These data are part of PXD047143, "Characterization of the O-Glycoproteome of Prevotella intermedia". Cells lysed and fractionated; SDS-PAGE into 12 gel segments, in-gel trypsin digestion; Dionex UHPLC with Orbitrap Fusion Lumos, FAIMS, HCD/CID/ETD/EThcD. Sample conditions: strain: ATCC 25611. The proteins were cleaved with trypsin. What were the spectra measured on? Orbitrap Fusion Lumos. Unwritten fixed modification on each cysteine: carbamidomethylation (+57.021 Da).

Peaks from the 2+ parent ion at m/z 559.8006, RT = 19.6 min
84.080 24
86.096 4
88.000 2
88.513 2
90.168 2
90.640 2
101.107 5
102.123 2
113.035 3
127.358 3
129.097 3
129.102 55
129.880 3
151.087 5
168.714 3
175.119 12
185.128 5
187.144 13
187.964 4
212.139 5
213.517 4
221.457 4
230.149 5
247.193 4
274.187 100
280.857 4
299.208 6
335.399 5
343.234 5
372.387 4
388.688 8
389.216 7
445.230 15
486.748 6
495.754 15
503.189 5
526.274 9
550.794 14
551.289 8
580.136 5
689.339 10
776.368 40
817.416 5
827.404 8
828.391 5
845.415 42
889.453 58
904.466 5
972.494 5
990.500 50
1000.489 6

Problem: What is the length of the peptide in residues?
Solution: Number of residues: 9.

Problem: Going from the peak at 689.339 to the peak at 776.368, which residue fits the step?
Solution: With a residue mass of 87.032, serine (S) matches the gap of 87.029.

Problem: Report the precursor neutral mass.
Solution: Evaluating 2 × (m/z − 1.00728) gives 1117.587 Da.

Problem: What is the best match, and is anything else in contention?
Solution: KTLSYHDVR
Estimated confidence: 99%
Also possible: -

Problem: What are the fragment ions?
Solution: imm(K-NH3) at 84.080; imm(L/I) at 86.096; a1 at 101.107; y1 at 175.119; b2-H2O at 212.139; b2 at 230.149; y2 at 274.187; b3 at 343.234; y6++ at 388.688; y3 at 389.216; y7++ at 445.230; y8-H2O++ at 486.748; y8++ at 495.754; int. SYHD at 503.189; y4 at 526.274; prec-H2O++ at 550.794; prec-NH3++ at 551.289; y5 at 689.339; y6 at 776.368; a7 at 817.416; b7-H2O at 827.404; b7-NH3 at 828.391; b7 at 845.415; y7 at 889.453; y8-H2O at 972.494; y8 at 990.500

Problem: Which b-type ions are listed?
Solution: b2, b3 and b7.

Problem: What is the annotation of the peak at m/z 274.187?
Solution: It is y2 at m/z 274.187: the last 2 residues (VR), charge 1+.